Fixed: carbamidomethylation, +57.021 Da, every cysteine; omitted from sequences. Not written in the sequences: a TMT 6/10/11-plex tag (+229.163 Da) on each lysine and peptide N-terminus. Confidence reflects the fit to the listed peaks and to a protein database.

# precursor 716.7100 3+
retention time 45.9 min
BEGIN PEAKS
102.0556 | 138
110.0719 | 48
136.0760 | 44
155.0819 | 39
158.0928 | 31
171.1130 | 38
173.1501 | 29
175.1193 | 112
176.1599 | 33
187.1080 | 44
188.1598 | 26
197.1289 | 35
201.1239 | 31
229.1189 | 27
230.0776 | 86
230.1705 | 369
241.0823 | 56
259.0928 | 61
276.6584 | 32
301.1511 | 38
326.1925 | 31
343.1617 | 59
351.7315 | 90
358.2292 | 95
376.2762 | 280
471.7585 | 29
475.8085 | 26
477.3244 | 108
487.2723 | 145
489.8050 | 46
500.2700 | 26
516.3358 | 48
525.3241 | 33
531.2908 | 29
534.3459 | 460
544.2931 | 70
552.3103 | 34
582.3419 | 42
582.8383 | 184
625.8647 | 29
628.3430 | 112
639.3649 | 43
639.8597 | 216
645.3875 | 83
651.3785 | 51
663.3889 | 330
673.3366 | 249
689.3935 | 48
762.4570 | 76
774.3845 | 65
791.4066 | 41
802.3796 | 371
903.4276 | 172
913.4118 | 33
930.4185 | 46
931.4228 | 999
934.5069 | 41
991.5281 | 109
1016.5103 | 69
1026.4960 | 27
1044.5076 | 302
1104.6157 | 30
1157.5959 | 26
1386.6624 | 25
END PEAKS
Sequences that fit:
1) QEGEEEIIGGDVEGTK (near certain, 99%)
Molecular formula: C85[13C]8H152N20[15N]2O35 | Precursor error: +3.8 ppm | Cleavages seen: 14 of 15 | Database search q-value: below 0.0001
Annotation:
imm(E): 102.0556
IG internal: 171.1130
VE-CO internal: 201.1239
VE internal: 229.1189
GGD internal: 230.0776
intact tag: 230.1705
EE-H2O internal: 241.0823
EE internal: 259.0928
IGGD internal: 343.1617
b1: 358.2292
y1: 376.2762
y2: 477.3244
b2: 487.2723
y3-H2O: 516.3358
y3: 534.3459
b3: 544.2931
y4: 663.3889
b4: 673.3366
y5: 762.4570
a5: 774.3845
b5: 802.3796
a6: 903.4276
b6-H2O: 913.4118
b6: 931.4228
y7: 934.5069
y8: 991.5281
a7: 1016.5103
b7-H2O: 1026.4960
b7: 1044.5076
y9: 1104.6157
b8: 1157.5959
b11: 1386.6624

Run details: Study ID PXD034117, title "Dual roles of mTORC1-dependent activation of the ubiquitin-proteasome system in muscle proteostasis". Species of origin: Mus musculus. Conditions of this sample: material: skeletal muscle. Protease for the digest: trypsin. The measurements were made on Q Exactive HF.